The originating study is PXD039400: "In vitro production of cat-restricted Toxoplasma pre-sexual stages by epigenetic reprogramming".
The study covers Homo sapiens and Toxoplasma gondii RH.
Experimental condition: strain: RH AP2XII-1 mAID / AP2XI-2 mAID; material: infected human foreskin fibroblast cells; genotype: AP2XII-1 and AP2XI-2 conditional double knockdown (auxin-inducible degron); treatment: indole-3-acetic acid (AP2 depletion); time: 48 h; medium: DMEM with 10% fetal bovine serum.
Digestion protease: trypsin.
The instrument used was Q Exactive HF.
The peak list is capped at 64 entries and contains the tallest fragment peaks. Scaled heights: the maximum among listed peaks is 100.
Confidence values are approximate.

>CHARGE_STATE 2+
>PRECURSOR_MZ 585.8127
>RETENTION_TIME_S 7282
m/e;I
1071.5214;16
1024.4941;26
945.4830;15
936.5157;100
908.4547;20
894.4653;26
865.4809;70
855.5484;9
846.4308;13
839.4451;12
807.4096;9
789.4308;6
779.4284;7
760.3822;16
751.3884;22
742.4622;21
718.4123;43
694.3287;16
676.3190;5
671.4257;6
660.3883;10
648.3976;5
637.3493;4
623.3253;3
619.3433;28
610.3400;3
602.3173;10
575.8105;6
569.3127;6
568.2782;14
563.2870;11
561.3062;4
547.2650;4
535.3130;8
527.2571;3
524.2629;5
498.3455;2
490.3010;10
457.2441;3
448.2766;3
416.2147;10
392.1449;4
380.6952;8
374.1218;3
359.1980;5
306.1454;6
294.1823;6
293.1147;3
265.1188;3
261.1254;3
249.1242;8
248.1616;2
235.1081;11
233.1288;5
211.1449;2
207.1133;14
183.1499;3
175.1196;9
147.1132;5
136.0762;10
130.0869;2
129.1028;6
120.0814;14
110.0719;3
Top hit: AYAFVETLTR - 99%
Molecular formula: C54H83N13O16; Calculated monoisotopic mass: 1169.6081 Da
Assignments: {"175.1196": "y1", "490.3010": "y4", "619.3433": "y5", "718.4123": "y6", "865.4809": "y7", "936.5157": "y8", "235.1081": "b2", "306.1454": "b3", "602.3173": "y5-NH3", "207.1133": "a2", "120.0814": "Imm-F", "136.0762": "Imm-Y"}
Another precursor seems to contribute: FEDMISSLTK [z=2] - y1 147.1132, y2 248.1616, b3 392.1449, y4 448.2766, y5 535.3130, y6 648.3976, y8 894.4653